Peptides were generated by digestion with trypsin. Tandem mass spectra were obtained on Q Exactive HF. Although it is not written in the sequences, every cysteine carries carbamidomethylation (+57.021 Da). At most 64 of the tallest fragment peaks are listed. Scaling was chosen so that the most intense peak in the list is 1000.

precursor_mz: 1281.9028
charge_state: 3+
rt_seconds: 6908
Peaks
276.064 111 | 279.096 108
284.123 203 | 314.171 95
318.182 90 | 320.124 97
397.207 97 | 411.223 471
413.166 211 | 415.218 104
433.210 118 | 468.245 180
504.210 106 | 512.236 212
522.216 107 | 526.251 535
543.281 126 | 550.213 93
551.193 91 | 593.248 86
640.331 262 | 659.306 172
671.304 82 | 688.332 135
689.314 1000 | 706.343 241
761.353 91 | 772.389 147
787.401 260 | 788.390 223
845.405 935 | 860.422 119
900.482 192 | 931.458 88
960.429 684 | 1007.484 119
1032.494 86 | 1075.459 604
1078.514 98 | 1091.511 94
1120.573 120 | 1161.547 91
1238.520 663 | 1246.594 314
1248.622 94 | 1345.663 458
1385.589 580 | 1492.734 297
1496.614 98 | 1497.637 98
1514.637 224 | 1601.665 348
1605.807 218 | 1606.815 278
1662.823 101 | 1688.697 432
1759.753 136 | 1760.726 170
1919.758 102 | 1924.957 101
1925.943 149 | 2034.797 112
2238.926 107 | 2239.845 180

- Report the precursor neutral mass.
  Applying (m/z − 1.00728) × 3 yields 3842.687 Da.

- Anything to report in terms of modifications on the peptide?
  Yes, the peptide is modified: deamidation on N27.

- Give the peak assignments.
  276.064 [internal DC], 279.096 [internal YD], 284.123 [internal PGE], 314.171 [b3], 318.182 [internal FLG], 320.124 [internal GFD], 397.207 [b4-18], 411.223 [y3], 413.166 [internal PGEE], 415.218 [b4], 433.210 [internal LGFD], 468.245 [b5-18], 512.236 [internal PGEEV], 526.251 [y4], 543.281 [b6], 659.306 [internal PGEEVF], 671.304 [y5-18], 688.332 [b7-18], 689.314 [y5], 706.343 [b7], 788.390 [y6], 845.405 [y7], 960.429 [y8], 1075.459 [y9], 1078.514 [b20(2+)], 1238.520 [y10], 1246.594 [b12], 1345.663 [b13], 1385.589 [y11], 1492.734 [b14], 1496.614 [y12-18], 1514.637 [y12], 1601.665 [y13], 1605.807 [b15], 1606.815 [b15 iso1], 1662.823 [b16], 1688.697 [y14], 1759.753 [y15], 1919.758 [y16], 2034.797 [y17]

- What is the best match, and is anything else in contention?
  AIETAGYKPGEEVFLGFDCASSEFYDN[Deamidated]GVYDYTK - 0.99

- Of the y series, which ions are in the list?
  y3, y4, y5, y6, y7, y8, y9, y10, y11, y12, y13, y14, y15, y16 and y17.

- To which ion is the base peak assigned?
  m/z 689.314 = y5; the last 5 residues (YDYTK), charge 1+.